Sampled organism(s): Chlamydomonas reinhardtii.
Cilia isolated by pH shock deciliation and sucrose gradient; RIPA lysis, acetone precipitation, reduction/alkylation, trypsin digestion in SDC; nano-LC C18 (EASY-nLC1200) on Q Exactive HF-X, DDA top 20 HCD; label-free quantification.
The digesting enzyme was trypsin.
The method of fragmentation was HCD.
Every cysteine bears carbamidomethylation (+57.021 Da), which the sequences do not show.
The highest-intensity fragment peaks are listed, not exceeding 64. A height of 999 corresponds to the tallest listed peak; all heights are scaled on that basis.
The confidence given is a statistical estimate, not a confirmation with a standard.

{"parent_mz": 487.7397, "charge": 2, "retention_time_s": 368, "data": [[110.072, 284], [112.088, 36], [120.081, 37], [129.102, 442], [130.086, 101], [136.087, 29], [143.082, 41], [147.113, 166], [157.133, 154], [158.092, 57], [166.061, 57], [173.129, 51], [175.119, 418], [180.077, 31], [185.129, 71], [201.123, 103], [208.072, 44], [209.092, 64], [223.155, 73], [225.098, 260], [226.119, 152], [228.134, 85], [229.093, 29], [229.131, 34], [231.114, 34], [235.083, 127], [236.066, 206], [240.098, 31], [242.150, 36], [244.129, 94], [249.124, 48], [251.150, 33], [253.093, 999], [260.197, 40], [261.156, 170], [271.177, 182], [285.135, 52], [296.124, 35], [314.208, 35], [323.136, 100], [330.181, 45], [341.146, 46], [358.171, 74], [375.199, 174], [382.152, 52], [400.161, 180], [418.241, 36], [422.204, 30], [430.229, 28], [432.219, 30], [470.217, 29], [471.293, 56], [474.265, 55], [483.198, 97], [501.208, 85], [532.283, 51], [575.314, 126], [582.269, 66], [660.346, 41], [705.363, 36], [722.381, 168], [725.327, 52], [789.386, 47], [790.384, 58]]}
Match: DHFTVNNK (very high, 99%)
Theoretical neutral mass: 973.4617 Da
Precursor error: +3.2 ppm
Share of listed intensity explained: 62%
Cleavages seen: 7 of 7
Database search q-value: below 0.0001
From protein: Fibrocystin-L (CHLRE_07g340450v5, A0A2K3DKH4)
Position in protein: 3092-3099
Species: Chlamydomonas reinhardtii
Peak identities:
ion	m/z
b2+	253.09
y1-H2O+	129.10
H immonium	110.07
a2+	225.10
b3+	400.16
y3+	375.20
y2+	261.16
y6+	722.38
y1+	147.11
b2-H2O+	235.08
y5+	575.31
internal-TV	201.12
y1-NH3+	130.09
b4-H2O+	483.20
y2-NH3+	244.13
b4+	501.21
y3-NH3+	358.17
b5-H2O+	582.27
y4+	474.27
internal-HF	285.14
b3-H2O+	382.15
internal-TV-CO	173.13
internal-FT	249.12
F immonium	120.08
y6-NH3+	705.36
internal-FT-H2O	231.11
internal-NN	229.09
y7++	430.23